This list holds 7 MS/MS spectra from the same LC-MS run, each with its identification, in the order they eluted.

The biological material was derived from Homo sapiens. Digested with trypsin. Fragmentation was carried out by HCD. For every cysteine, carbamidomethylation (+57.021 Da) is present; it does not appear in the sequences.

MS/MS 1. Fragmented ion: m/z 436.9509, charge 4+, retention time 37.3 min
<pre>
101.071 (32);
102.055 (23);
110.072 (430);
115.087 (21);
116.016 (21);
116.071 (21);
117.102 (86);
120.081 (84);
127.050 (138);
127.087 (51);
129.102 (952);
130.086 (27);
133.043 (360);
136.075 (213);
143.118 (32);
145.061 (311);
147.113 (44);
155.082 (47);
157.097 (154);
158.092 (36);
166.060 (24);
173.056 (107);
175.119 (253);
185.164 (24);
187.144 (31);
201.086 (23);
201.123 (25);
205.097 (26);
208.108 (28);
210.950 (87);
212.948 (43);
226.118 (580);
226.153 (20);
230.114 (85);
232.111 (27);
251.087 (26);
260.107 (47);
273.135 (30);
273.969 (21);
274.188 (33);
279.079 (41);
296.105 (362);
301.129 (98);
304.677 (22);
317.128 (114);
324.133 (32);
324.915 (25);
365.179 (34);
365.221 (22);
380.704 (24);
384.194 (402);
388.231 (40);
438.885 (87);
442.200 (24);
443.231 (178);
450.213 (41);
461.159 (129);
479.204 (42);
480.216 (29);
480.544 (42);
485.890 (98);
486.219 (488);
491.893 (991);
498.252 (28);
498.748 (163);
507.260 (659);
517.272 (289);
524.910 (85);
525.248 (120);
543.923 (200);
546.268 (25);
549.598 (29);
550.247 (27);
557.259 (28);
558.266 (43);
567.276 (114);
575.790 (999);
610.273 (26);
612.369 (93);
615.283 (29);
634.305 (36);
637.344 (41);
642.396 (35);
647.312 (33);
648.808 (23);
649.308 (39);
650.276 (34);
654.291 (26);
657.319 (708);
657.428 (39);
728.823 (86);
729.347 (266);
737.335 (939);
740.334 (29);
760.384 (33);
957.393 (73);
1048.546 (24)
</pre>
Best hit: N[+0.9840]GVCYHQRPDENVR, 0.99
Explained peaks:
175.119  y1 +R
274.188  y2 +V
388.231  y3 +N
517.272  y4 +E
729.347  y6 +PD
365.179  y6²⁺
443.231  y7²⁺ +R
507.260  y8²⁺ +Q
575.790  y9²⁺ +H
384.194  y9³⁺
657.319  y10²⁺ +Y
737.335  y11²⁺ +C
491.893  y11³⁺
543.923  y13³⁺ +GV
173.056  b2 +N[+0.9840]G
158.092  y1-NH3
498.252  y8-H2O²⁺
498.748  y8-NH3²⁺
567.276  y9-NH3²⁺
648.808  y10-NH3²⁺
728.823  y11-NH3²⁺
145.061  a2
129.102  int(GV-CO)
157.097  int(GV)
232.111  int(VC-CO)
260.107  int(VC)
273.135  int(YH-CO)
301.129  int(YH)
317.128  int(GVC)
461.159  int(CYH)
101.071  imm Q
102.055  imm E
110.072  imm H
133.043  imm C(cam)
136.075  imm Y

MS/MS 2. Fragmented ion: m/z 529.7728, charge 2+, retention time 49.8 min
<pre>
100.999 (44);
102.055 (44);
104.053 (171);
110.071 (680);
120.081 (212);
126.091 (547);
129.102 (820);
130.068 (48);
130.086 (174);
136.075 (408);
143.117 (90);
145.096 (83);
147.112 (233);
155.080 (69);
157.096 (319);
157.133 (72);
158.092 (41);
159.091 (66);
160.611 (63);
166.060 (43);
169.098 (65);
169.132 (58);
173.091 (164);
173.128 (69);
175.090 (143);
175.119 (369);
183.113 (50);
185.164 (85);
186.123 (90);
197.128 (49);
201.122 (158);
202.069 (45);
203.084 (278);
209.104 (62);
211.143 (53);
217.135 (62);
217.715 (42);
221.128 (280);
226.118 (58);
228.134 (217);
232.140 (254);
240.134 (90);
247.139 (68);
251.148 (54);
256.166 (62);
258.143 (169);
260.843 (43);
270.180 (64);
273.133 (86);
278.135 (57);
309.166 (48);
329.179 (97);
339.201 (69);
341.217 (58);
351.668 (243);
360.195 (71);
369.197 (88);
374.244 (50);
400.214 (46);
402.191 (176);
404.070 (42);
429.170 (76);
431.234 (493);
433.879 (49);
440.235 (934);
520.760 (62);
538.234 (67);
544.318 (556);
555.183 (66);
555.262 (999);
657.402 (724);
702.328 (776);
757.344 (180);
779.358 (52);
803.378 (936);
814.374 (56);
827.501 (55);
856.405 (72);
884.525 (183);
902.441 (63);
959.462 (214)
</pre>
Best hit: VGVTFN[+0.9840]AHGR, 0.99
Explained peaks:
175.119  y1 +R
232.140  y2 +G
369.197  y3 +H
440.235  y4 +A
555.262  y5 +N[+0.9840]
278.135  y5²⁺
702.328  y6 +F
351.668  y6²⁺
803.378  y7 +T
402.191  y7²⁺
902.441  y8 +V
959.462  y9 +G
157.096  b2 +VG
256.166  b3 +V
158.092  y1-NH3
538.234  y5-NH3
339.201  b4-H2O
129.102  a2
520.760  prec-H2O²⁺
173.128  int(VT-CO)
183.113  int(VT-H2O)
201.122  int(VT)
209.104  int(AH)
240.134  int(GVT-H2O)
258.143  int(GVT)
110.071  imm H
120.081  imm F

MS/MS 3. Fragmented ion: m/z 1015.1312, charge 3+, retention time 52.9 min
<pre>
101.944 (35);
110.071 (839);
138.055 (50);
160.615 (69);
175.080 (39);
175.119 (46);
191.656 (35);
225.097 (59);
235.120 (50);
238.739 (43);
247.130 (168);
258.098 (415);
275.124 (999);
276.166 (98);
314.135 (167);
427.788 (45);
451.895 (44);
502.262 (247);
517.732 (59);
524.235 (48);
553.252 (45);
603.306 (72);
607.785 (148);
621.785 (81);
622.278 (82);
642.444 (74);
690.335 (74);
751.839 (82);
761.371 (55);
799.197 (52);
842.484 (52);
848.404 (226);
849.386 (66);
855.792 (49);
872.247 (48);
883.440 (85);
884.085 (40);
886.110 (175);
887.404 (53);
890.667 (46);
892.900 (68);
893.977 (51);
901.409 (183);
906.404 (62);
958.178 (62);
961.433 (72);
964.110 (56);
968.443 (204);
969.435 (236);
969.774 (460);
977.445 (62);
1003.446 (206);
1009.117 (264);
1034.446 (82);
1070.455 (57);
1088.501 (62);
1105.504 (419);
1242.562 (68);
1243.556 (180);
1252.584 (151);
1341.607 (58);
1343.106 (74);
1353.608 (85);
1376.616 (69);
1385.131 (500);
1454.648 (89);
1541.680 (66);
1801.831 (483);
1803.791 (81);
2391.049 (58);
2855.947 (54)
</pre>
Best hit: HHSQSTEVQAHPYSTTFQESASTPETR, 0.99
Explained peaks:
175.119  y1 +R
276.166  y2 +T
502.262  y4 +PE
603.306  y5 +T
690.335  y6 +S
761.371  y7 +A
848.404  y8 +S
977.445  y9 +E
1252.584  y11 +FQ
1353.608  y12 +T
1454.648  y13 +T
1541.680  y14 +S
1801.831  y16 +PY
901.409  y16²⁺
1341.607  y24²⁺
1385.131  y25²⁺ +S
969.435  y26³⁺ +H
275.124  b2 +HH
906.404  b8
1034.446  b9 +Q
517.732  b9²⁺
1105.504  b10 +A
553.252  b10²⁺
1242.562  b11 +H
621.785  b11²⁺
751.839  b13²⁺ +PY
1088.501  y10-NH3
892.900  y16-NH3²⁺
1376.616  y25-NH3²⁺
887.404  b16-H2O²⁺
961.433  b17-NH3²⁺
247.130  a2
1009.117  prec-H2O³⁺
225.097  int(HS)
235.120  int(HP)
110.071  imm H
969.774  y26³⁺ M+1

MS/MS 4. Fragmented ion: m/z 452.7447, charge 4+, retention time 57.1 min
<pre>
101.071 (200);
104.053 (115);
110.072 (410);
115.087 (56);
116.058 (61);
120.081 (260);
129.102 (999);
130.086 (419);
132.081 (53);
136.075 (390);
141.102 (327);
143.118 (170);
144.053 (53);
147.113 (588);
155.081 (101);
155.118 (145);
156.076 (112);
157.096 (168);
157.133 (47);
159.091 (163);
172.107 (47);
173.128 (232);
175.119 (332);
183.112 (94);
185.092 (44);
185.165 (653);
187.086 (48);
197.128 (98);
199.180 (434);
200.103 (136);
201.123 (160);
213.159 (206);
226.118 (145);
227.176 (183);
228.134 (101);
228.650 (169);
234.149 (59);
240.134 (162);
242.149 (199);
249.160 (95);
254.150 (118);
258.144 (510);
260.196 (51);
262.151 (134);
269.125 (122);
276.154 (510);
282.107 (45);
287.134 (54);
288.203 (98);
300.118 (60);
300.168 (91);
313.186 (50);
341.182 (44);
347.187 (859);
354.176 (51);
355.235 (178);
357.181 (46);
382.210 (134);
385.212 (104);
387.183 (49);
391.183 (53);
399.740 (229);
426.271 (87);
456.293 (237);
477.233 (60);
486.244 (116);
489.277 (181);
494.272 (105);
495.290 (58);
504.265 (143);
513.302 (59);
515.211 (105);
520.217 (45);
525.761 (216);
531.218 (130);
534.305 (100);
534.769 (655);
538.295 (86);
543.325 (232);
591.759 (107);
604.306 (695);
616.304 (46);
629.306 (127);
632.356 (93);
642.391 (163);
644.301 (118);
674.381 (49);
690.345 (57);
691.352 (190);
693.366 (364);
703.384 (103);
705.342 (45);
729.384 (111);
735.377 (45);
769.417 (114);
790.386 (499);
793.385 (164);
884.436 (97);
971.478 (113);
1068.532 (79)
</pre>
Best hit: IIQASLNPSDHKLDEK, 0.99
Explained peaks:
147.113  y1 +K
276.154  y2 +E
391.183  y3 +D
504.265  y4 +L
632.356  y5 +K
769.417  y6 +H
385.212  y6²⁺
884.436  y7 +D
971.478  y8 +S
486.244  y8²⁺
1068.532  y9 +P
534.769  y9²⁺
227.176  b2 +II
355.235  b3 +Q
426.271  b4 +A
513.302  b5 +S
129.102  y1-H2O
130.086  y1-NH3
258.144  y2-H2O
187.086  y3-H2O²⁺
477.233  y8-H2O²⁺
525.761  y9-H2O²⁺
495.290  b5-H2O
199.180  a2
269.125  int(QAS-H2O)
282.107  int(PSD-H2O)
287.134  int(QAS)
300.118  int(PSD)
313.186  int(IQA)
494.272  int(DHKL)
101.071  imm Q
110.072  imm H

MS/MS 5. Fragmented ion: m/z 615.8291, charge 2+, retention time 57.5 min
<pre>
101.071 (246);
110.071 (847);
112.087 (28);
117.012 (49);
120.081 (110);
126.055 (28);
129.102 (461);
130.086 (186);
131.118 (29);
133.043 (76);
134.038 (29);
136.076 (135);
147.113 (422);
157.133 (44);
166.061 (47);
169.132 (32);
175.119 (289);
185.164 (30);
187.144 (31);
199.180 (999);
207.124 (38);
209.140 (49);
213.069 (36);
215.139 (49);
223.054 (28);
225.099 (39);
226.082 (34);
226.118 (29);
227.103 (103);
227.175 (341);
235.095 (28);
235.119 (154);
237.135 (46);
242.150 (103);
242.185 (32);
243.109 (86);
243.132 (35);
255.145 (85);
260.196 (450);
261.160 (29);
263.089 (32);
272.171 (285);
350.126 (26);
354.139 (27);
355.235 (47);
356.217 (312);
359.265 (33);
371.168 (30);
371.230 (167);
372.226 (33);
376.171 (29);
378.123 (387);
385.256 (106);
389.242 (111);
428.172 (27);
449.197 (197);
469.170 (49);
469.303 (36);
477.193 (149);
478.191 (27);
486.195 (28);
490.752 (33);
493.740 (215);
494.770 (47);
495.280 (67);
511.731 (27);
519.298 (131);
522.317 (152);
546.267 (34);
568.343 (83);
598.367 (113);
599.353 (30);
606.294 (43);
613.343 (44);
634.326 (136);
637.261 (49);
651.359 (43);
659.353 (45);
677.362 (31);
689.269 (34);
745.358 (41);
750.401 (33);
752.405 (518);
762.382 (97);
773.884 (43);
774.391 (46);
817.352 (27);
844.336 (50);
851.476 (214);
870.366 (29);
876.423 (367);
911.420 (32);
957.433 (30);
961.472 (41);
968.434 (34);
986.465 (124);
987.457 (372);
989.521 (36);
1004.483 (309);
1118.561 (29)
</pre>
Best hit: LIQNQDCVLK, 0.99
Explained peaks:
147.113  y1 +K
260.196  y2 +L
359.265  y3 +V
519.298  y4 +C
634.326  y5 +D
762.382  y6 +Q
876.423  y7 +N
1004.483  y8 +Q
227.175  b2 +LI
355.235  b3 +Q
129.102  y1-H2O
130.086  y1-NH3
242.185  y2-H2O
745.358  y6-NH3
986.465  y8-H2O
987.457  y8-NH3
493.740  y8-H2O²⁺
199.180  a2
371.168  int(QNQ)
486.195  int(QNQD)
101.071  imm Q
133.043  imm C(cam)

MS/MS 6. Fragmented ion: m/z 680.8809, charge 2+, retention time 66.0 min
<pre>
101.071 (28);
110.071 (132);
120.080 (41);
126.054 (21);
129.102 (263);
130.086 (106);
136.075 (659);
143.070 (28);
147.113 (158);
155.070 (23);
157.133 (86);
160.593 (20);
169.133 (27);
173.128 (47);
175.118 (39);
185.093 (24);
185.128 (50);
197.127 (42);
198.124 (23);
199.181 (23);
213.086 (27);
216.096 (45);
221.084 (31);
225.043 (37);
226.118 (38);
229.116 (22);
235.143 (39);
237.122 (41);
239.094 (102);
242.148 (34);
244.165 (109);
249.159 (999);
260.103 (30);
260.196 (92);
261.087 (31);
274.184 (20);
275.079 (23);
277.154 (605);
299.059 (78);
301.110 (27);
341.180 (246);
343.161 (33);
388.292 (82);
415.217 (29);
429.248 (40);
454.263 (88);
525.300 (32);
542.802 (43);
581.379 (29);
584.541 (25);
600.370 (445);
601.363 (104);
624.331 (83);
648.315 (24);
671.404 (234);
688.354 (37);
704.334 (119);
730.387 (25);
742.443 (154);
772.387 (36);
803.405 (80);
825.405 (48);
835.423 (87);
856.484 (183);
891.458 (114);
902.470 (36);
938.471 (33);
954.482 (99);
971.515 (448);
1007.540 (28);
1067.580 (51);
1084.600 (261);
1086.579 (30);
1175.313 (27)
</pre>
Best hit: LYIDNAAPDKLK, 0.90
Explained peaks:
147.113  y1 +K
260.196  y2 +L
388.292  y3 +K
600.370  y5 +PD
671.404  y6 +A
742.443  y7 +A
856.484  y8 +N
971.515  y9 +D
1084.600  y10 +I
542.802  y10²⁺
624.331  y11²⁺ +Y
277.154  b2 +LY
129.102  y1-H2O
130.086  y1-NH3
954.482  y9-NH3
1067.580  y10-NH3
249.159  a2
185.093  int(PD-CO)
213.086  int(PD)
229.116  int(ID)
341.180  int(PDK)
343.161  int(IDN)
454.263  int(PDKL)
136.075  imm Y

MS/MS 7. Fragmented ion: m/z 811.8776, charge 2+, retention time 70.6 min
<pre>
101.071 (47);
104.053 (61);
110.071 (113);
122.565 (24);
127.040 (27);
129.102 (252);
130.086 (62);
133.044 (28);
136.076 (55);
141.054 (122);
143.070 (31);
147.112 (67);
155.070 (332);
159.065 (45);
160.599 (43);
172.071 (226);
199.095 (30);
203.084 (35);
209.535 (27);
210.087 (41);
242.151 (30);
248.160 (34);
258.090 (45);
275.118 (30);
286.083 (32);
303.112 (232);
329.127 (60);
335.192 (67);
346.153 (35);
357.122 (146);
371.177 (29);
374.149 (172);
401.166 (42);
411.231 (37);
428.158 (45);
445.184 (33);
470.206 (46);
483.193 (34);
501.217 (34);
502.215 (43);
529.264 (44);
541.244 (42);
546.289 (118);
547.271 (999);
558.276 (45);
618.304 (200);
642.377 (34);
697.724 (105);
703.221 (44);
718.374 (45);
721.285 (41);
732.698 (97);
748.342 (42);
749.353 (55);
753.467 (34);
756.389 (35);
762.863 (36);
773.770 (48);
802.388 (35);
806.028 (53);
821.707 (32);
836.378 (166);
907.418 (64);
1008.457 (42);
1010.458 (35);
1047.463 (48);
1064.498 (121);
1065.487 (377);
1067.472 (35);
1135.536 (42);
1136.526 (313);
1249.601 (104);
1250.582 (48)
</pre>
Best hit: GNMALAGTASMAPN[+0.9840]STK, 0.99
Explained peaks:
147.112  y1 +K
248.160  y2 +T
335.192  y3 +S
547.271  y5 +PN[+0.9840]
618.304  y6 +A
749.353  y7 +M
836.378  y8 +S
907.418  y9 +A
1008.457  y10 +T
1065.487  y11 +G
1136.526  y12 +A
1249.601  y13 +L
172.071  b2 +GN
303.112  b3 +M
374.149  b4 +A
558.276  b6 +LA
129.102  y1-H2O
130.086  y1-NH3
529.264  y5-H2O
286.083  b3-NH3
357.122  b4-NH3
470.206  b5-NH3
541.244  b6-NH3
275.118  a3
346.153  a4
203.084  int(MA)
242.151  int(LAG)
401.166  int(PN[+0.9840]ST)
104.053  imm M